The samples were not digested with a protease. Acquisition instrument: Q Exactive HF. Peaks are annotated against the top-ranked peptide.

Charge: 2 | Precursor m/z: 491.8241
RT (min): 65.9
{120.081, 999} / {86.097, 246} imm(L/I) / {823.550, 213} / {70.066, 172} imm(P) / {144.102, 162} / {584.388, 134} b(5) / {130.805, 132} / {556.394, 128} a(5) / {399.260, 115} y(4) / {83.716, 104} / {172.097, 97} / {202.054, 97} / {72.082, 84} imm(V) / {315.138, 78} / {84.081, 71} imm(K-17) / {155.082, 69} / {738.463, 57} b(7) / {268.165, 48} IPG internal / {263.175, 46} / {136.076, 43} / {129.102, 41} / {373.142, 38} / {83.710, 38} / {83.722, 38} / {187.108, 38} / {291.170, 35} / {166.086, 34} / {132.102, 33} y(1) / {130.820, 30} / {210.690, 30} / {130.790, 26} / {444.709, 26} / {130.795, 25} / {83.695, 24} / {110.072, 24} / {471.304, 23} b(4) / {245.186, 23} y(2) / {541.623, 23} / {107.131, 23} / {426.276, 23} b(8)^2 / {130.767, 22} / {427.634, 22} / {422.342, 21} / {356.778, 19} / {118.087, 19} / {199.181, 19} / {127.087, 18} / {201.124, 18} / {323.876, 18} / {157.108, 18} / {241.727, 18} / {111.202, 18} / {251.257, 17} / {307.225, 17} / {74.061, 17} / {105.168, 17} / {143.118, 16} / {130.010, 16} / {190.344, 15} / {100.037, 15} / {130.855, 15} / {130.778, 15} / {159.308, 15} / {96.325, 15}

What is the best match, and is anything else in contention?
RVKSIPGLL
Reliability: 0.90

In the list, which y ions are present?
y1, y2 and y4.

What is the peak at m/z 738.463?
m/z 738.463, ion b(7), the first 7 residues (RVKSIPG), charge 1+.

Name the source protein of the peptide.
Dedicator of cytokinesis protein 8 (DOCK8, Q8NF50), residues 500 to 508.

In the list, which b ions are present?
b4, b5, b7 and b8.